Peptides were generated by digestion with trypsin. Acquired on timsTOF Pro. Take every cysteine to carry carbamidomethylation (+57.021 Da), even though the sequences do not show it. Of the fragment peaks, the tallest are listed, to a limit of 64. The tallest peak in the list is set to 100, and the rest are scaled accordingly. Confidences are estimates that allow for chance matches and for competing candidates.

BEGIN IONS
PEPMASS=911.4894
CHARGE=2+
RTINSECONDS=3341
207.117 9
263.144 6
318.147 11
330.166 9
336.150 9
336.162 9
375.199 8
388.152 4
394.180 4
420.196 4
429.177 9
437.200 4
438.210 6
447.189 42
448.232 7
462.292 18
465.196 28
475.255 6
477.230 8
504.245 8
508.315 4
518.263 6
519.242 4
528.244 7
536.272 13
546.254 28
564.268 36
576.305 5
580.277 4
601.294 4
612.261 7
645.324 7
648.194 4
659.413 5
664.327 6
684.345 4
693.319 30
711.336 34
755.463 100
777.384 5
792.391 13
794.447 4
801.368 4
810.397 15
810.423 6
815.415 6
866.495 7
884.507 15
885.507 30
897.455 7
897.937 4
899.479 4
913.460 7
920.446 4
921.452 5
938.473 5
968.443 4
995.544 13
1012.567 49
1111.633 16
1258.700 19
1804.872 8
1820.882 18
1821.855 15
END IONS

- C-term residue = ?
  K, lysine.

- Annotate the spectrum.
  462.292,y4
755.463,y7 +PPV
884.507,y8 +E
794.447,y14 2+
336.150,b3 +SFT
465.196,b4 +E
564.268,b5 +V
711.336,b6 +F
810.397,b7 +V
866.495,y8-H2O
318.147,b3-H2O
447.189,b4-H2O
546.254,b5-H2O
693.319,b6-H2O
792.391,b7-H2O
207.117,a2
437.200,a4
536.272,a5
330.166,int. TEV
475.255,int. EVFV
477.230,int. FTEV
508.315,int. PPVTI

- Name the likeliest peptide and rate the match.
  SFTEVFVKEPPVTITK (very likely, 90%)

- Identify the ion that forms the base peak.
  The ion at m/z 755.463 is y7, corresponding to the last 7 residues (PPVTITK), charge 1+.

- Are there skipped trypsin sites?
  missed=1; after K8.

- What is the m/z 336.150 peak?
  m/z 336.150 is due to b3, that is, the first 3 residues (SFT), charge 1+.

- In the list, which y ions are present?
  y4, y7, y8 and y14.